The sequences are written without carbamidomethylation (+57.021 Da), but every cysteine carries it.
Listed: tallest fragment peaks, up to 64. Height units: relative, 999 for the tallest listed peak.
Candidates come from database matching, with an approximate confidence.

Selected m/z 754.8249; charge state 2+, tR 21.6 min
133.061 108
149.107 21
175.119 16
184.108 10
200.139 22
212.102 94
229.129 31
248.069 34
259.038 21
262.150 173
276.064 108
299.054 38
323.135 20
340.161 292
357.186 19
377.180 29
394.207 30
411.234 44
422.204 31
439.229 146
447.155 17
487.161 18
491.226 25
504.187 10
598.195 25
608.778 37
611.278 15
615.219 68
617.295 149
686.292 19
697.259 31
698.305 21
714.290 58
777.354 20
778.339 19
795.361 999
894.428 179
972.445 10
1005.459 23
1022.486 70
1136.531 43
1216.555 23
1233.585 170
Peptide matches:
1. DCPNQVPSSFDSR | 99%
Calculated monoisotopic mass: 1507.6362 Da; Matched intensity: 87%; Bond coverage: 10 of 12; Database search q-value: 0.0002; Stretches of unproven order: D1-C2, S9-F10
Assignments: {"175.119": "y1 +R", "262.150": "y2 +S", "377.180": "y3 +D", "611.278": "y5 +SF", "698.305": "y6 +S", "795.361": "y7 +P", "894.428": "y8 +V", "1022.486": "y9 +Q", "1136.531": "y10 +N", "1233.585": "y11 +P", "617.295": "y11 2+", "276.064": "b2 +DC", "487.161": "b4 +PN", "615.219": "b5 +Q", "714.290": "b6 +V", "777.354": "y7-H2O", "778.339": "y7-NH3", "1005.459": "y9-NH3", "1216.555": "y11-NH3", "608.778": "y11-NH3 2+", "598.195": "b5-NH3", "697.259": "b6-NH3", "248.069": "a2", "686.292": "a6", "184.108": "internal-PN-CO", "212.102": "internal-PN", "340.161": "internal-PNQ", "439.229": "internal-PNQV"}

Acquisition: The sample: material: salivary glands (mature females); extract: soluble protein, trypsin digest. Protein cleavage by trypsin. Instrument used: Q Exactive Plus.